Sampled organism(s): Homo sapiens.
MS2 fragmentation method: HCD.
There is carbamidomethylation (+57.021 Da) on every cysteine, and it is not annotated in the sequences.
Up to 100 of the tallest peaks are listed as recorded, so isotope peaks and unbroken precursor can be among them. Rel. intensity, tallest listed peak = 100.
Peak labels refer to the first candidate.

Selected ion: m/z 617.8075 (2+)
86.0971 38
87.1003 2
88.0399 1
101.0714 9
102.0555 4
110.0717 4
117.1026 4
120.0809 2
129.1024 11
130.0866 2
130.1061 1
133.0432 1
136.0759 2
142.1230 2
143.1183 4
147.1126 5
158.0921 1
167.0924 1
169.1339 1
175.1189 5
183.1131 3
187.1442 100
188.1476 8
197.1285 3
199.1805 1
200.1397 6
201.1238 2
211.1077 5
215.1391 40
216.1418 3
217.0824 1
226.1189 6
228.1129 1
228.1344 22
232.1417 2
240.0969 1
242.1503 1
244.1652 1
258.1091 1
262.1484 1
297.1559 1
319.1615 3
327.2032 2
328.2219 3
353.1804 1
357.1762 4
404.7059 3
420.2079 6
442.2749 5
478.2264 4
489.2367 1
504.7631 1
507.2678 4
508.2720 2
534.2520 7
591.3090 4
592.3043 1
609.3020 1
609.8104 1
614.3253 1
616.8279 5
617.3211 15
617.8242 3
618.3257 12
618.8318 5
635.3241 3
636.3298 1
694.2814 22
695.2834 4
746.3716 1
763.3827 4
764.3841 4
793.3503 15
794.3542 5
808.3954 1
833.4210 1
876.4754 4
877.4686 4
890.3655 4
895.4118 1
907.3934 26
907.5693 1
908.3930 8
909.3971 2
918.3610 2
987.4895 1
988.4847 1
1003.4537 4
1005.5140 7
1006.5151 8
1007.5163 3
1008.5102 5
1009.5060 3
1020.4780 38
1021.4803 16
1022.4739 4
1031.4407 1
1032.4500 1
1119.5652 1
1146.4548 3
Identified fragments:
m/z 86.0971: L/I immonium
m/z 87.1003: L/I immonium iso1
m/z 88.0399: D immonium
m/z 129.1024: y1-H2O+
m/z 130.0866: y1-NH3+
m/z 130.1061: y1-H2O+ iso1
m/z 133.0432: C(cam) immonium
m/z 147.1126: y1+
m/z 187.1442: a2+
m/z 188.1476: a2+ iso1
m/z 197.1285: b2-H2O+
m/z 200.1397: int LN-CO
m/z 215.1391: b2+
m/z 216.1418: b2+ iso1
m/z 228.1344: int LN
m/z 319.1615: y3+
m/z 327.2032: int LNV
m/z 328.2219: b3+
m/z 420.2079: y4+
m/z 534.2520: y5+
m/z 694.2814: y6+
m/z 695.2834: y6+ iso1
m/z 793.3503: y7+
m/z 794.3542: y7+ iso1
m/z 890.3655: y8-NH3+
m/z 907.3934: y8+
m/z 908.3930: y8+ iso1
m/z 909.3971: y8+ iso2
m/z 1003.4537: y9-NH3+
m/z 1020.4780: y9+
m/z 1021.4803: y9+ iso1
Candidate: TILNVCNTGDK
Probability: 99%
Modified residues: only the fixed ones
Theoretical neutral mass: 1233.6023 Da
Matched intensity: 66%
Bond coverage: 8 of 10
Protein match: Serine/threonine-protein kinase WNK2 (WNK2, Q9Y3S1)
Protein positions: 1190-1200
Species: Homo sapiens
Order taken from the database: T1-I2, G9-D10